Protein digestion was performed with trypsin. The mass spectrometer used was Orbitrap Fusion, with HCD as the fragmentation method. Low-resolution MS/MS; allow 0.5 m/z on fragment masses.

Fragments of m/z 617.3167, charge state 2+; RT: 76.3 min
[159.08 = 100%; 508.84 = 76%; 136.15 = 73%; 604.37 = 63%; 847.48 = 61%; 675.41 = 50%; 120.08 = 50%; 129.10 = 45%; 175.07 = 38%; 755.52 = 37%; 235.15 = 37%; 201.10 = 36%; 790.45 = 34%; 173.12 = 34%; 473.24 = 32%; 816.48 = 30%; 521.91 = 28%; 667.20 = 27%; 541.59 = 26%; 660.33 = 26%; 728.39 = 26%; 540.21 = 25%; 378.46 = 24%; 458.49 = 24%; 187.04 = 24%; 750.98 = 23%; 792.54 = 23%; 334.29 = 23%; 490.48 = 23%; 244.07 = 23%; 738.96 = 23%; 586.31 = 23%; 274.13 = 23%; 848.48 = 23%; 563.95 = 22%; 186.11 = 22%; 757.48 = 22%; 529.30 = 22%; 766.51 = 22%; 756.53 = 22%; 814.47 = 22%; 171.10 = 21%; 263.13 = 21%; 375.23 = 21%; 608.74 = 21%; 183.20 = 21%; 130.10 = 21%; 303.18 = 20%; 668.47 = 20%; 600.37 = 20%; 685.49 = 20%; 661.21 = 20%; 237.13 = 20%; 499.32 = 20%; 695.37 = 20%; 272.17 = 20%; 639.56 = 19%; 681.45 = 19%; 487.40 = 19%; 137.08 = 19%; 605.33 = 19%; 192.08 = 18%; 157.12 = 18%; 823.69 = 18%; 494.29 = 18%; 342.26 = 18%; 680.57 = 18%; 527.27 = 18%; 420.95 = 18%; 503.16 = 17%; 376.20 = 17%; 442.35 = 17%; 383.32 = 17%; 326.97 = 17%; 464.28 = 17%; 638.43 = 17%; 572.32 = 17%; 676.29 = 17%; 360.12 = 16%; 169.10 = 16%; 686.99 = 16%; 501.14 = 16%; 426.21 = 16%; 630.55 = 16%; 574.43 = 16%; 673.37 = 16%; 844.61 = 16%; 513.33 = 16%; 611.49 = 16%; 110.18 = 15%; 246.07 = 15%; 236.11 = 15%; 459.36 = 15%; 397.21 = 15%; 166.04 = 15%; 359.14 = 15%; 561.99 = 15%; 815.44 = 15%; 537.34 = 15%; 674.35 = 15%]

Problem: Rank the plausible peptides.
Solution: LSWGDAPFGGVK
Confidence: secure
Other possibilities: none in contention

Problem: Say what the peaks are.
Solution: immonium W = 159.08 | y6 = 604.37 | y9 = 847.48 | y7 = 675.41 | immonium F = 120.08 | y1-H2O = 129.10 | b2 = 201.10 | y8 = 790.45 | a2 = 173.12 | y9 isotope = 848.48 | b2-H2O = 183.20 | y3 = 303.18 | y6 isotope = 605.33 | y4-H2O = 342.26 | y7 isotope = 676.29 | b4-H2O = 426.21 | a3 = 359.14

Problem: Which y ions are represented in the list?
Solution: y3, y6, y7, y8 and y9.

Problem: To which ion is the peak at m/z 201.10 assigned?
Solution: m/z 201.10 is due to b2, that is, the first 2 residues (LS), charge 1+.